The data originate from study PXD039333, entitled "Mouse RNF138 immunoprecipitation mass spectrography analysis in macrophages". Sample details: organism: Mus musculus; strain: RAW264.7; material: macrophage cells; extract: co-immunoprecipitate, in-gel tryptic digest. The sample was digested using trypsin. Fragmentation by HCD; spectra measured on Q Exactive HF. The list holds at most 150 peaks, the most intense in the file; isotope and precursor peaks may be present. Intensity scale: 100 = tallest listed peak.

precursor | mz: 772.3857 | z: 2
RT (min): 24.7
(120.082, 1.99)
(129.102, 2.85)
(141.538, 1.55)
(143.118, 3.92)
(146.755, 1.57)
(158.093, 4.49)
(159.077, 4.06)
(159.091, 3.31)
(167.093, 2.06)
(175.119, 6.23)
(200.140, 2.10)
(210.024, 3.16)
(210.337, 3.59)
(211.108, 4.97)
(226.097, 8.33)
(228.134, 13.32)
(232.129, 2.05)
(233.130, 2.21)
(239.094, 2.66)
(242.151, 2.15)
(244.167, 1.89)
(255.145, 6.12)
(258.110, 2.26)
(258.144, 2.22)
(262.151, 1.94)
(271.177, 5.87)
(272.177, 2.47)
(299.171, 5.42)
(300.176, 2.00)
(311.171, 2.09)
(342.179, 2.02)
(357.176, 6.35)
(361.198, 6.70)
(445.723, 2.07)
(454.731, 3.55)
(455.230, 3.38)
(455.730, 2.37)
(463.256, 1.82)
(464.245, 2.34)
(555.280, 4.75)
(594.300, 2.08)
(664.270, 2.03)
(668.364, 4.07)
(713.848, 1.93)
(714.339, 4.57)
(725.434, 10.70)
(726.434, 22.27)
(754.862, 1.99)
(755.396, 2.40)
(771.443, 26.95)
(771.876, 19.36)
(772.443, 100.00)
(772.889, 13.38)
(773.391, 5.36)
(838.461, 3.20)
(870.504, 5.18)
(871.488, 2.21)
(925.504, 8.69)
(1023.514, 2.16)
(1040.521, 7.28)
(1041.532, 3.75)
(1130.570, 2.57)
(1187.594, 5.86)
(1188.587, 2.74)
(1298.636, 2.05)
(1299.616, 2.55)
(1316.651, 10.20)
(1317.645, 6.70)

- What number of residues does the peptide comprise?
  12 residues in total.

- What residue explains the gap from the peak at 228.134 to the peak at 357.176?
  The gap is 129.042, which matches glutamate (E), residue mass 129.043.

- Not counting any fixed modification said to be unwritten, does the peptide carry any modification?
  Yes, the following: carbamidomethylation on H10.

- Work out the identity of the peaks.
  y1 +R at 175.119; y2 +W at 361.198; y3 +H(cam) at 555.280; y4 +L at 668.364; y6 +GL at 838.461; y7 +S at 925.504; y7^2 at 463.256; y8 +D at 1040.521; y9 +F at 1187.594; y9^2 at 594.300; y10 +E at 1316.651; b2 +VQ at 228.134; b3 +E at 357.176; y1-17 at 158.093; y8-17 at 1023.514; y10-18 at 1298.636; y10-17 at 1299.616; y11-18^2 at 713.848; y11-17^2 at 714.339; b2-17 at 211.108; a2 at 200.140; int(QE) at 258.110; int(SGL) at 258.144; imm(F) at 120.082; imm(W) at 159.091; y8 M+1 at 1041.532; y9 M+1 at 1188.587; y10 M+1 at 1317.645

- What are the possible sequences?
  VQEFDSGLLH(cam)WR [fairly confident, 90%]

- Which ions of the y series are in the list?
  y1, y2, y3, y4, y6, y7, y8, y9 and y10.

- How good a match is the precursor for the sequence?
  Computed m/z 772.3862, giving -0.7 ppm error.

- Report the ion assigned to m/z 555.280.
  m/z 555.280 is labelled y3, which refers to the last 3 residues (HWR), charge 1+.

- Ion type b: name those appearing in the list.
  b2 and b3.